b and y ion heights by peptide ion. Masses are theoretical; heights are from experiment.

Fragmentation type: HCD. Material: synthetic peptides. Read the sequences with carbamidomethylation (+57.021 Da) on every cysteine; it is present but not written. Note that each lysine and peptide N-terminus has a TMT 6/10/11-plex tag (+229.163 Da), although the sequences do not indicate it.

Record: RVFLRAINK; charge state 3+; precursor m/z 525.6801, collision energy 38
376.276  100 [y1+]
490.319  93 [y2+]
595.385  84 [y8++]
674.440  78 [y4+]
451.300  43 [b5++]
603.403  41 [y3+]
386.271  39 [b1+]
600.382  31 [b8++]
543.361  16 [b7++]
486.819  15 [b6++]
545.850  14 [y7++]
632.408  10 [b3+]
415.774  9 [y5++]
472.316  9 [y6++]

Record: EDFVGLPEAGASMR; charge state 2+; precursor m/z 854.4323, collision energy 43
474.240  100 [b2+]
777.398  45 [b5+]
175.119  37 [y1+]
621.308  33 [b3+]
592.287  30 [y6+]
359.213  25 [b1+]
890.482  19 [b6+]
818.383  18 [y8+]
720.377  16 [b4+]
1234.625  15 [y12+]
988.488  11 [y10+]
306.159  8 [y2+]
521.250  7 [y5+]
1087.556  6 [y11+]
393.191  5 [y3+]
931.467  4 [y9+]
1349.652  4 [y13+]
464.229  3 [y4+]
1116.578  1 [b8+]

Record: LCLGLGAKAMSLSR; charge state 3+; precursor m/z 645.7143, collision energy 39
175.119  100 [y1+]
343.254  75 [b1+]
796.944  70 [y13++]
636.399  67 [b8++]
673.390  47 [b4+]
503.285  46 [b2+]
671.918  45 [b9++]
780.954  44 [b11++]
660.387  38 [y11++]
881.012  36 [b13++]
575.334  32 [y9++]
737.438  27 [b10++]
616.369  24 [b3+]
837.496  18 [b12++]
664.345  15 [y6+]
631.876  14 [y10++]
716.929  14 [y12++]
786.474  14 [b5+]
546.823  13 [y8++]
462.267  11 [y4+]
511.305  11 [y7++]
593.308  11 [y5+]
843.496  11 [b6+]
262.151  8 [y2+]
1149.661  8 [y9+]
375.235  6 [y3+]

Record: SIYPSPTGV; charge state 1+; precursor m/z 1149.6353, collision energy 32
593.350  100 [b3+]
430.286  63 [b2+]
373.208  31 [y4+]
777.434  29 [b5+]
317.202  25 [b1+]
557.293  22 [y6+]
720.356  12 [y7+]
460.240  6 [y5+]
690.402  5 [b4+]
975.535  4 [b7+]
1032.556  3 [b8+]
276.155  2 [y3+]

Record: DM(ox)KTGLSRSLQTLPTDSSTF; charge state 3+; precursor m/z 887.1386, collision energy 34
267.134  100 [y2+]
166.086  95 [y1+]
345.197  45 [b1+]
953.545  32 [b13++]
897.003  26 [b12++]
754.325  21 [y7+]
1110.109  13 [b16++]
846.479  12 [b11++]
782.450  5 [b10++]
354.166  4 [y3+]
560.825  4 [b6++]
682.392  3 [b8++]
725.908  3 [b9++]
1153.625  3 [b17++]
425.249  2 [b3++]
475.773  2 [b4++]
504.283  2 [b5++]
1052.595  2 [b15++]
1197.141  2 [b18++]
556.225  1 [y5+]
604.341  1 [b7++]

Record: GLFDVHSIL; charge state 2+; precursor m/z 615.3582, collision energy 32
493.269  100 [b7++]
662.371  92 [b4+]
449.753  82 [b6++]
761.440  82 [b5+]
469.277  9 [y4+]
549.811  9 [b8++]
568.345  7 [y5+]
898.498  7 [b6+]
400.276  3 [b2+]
547.344  2 [b3+]
985.530  2 [b7+]
245.186  1 [y2+]

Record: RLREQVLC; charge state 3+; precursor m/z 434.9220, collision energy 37
456.782  100 [b5++]
179.048  95 [y1+]
392.753  42 [b4++]
506.317  35 [b6++]
328.232  18 [b3++]
292.133  9 [y2+]
562.859  9 [b7++]
386.271  7 [b1+]
912.558  7 [b5+]
193.639  3 [b1++]

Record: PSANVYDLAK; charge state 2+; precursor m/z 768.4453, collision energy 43
376.276  100 [y1+]
599.335  98 [b4+]
976.494  54 [b7+]
414.255  49 [b2+]
447.313  48 [y2+]
560.397  48 [y3+]
485.292  29 [b3+]
698.403  23 [b5+]
838.487  22 [y5+]
675.424  18 [y4+]
861.467  15 [b6+]
327.223  9 [b1+]
1089.578  9 [b8+]
1160.615  9 [b9+]

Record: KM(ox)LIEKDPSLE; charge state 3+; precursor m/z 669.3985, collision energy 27
445.229  100 [y4+]
781.483  100 [b7++]
480.819  60 [b4++]
424.277  50 [b3++]
545.341  50 [b5++]
294.218  30 [b1++]
723.970  30 [b6++]
148.060  20 [y1+]
261.145  20 [y2+]
367.735  20 [b2++]
917.514  20 [y6+]
1046.557  20 [y7+]
1159.641  20 [y8+]
587.428  10 [b1+]
636.866  10 [y9++]
873.526  10 [b9++]